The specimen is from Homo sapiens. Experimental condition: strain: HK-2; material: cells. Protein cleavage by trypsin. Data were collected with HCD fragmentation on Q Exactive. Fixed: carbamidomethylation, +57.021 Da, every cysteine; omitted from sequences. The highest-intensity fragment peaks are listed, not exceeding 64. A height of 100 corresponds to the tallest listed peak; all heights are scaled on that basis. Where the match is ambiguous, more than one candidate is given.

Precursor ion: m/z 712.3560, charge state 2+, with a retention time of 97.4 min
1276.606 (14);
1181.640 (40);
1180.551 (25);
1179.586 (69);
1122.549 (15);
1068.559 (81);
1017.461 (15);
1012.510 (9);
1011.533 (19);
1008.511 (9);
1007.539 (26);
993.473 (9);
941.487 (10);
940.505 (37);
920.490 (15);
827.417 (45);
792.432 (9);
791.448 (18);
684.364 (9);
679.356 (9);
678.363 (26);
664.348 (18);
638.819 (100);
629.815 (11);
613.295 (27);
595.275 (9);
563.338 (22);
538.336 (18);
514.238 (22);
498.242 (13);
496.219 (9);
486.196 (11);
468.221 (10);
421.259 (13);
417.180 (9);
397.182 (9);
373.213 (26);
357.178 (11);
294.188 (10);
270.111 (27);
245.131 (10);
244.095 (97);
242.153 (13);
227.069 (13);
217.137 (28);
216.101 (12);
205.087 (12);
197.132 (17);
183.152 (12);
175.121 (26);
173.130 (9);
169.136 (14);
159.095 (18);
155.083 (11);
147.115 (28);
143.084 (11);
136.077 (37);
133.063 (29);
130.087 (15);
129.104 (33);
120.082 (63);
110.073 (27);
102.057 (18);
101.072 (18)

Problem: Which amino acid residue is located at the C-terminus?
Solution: Arginine, R.

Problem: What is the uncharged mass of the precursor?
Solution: 1422.697 Da, found by subtracting 1.00728 from the m/z and multiplying the difference by 2.

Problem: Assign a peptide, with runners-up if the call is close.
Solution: FPGDSEIDQLFR, probability 99%

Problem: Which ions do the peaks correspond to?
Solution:
638.82	y11^2
1179.59	y10
120.08	immonium F
217.14	a2
270.11	internal-PGD
175.12	y1
1007.54	y8
678.36	y5
563.34	y4
101.07	immonium Q
791.45	y6
102.06	immonium E
920.49	y7
1122.55	y9
357.18	internal-IDQ
486.20	b5-18
629.82	y11-18^2
245.13	b2
417.18	b4

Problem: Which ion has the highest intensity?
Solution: Assignment for m/z 638.819: y11^2, i.e. the last 11 residues (PGDSEIDQLFR), charge 2+.

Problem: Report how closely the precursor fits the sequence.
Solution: By calculation the m/z is 712.3462, which means an error of +13.7 ppm.

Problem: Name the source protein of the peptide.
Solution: Cyclin-dependent kinase 2 (CDK2, P24941), residues 203 to 214 (not unique: other genes encoding it, 1).

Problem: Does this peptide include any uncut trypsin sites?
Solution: It has none.